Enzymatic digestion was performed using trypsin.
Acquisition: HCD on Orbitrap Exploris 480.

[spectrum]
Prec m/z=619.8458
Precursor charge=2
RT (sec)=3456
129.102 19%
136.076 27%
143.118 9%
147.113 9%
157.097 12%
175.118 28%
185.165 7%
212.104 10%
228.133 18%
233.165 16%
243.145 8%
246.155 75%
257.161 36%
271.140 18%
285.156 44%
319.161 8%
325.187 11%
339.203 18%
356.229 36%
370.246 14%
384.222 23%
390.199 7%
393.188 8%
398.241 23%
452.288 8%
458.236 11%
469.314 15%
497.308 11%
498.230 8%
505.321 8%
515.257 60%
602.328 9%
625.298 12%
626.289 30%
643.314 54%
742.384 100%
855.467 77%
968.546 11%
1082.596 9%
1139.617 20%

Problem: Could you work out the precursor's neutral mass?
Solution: The value is 1237.677 Da, the product of (m/z − 1.00728) and 2.

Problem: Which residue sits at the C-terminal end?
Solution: That is arginine (R).

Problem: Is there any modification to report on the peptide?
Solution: Negative.

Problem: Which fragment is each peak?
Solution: 175.118 [y1] | 246.155 [y2] | 458.236 [y4] | 515.257 [y5] | 643.314 [y6] | 742.384 [y7] | 855.467 [y8] | 968.546 [y9] | 1082.596 [y11] | 1139.617 [y12] | 157.097 [b2] | 271.140 [b4] | 384.222 [b5] | 497.308 [b6] | 498.230 [y5-NH3] | 625.298 [y6-H2O] | 626.289 [y6-NH3] | 129.102 [a2] | 243.145 [a4] | 356.229 [a5] | 469.314 [a6] | 228.133 [internal VQ] | 285.156 [internal VQG] | 398.241 [internal LVQG]

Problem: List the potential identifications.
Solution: VGGGLLVQGPDAR
Certainty: 0.99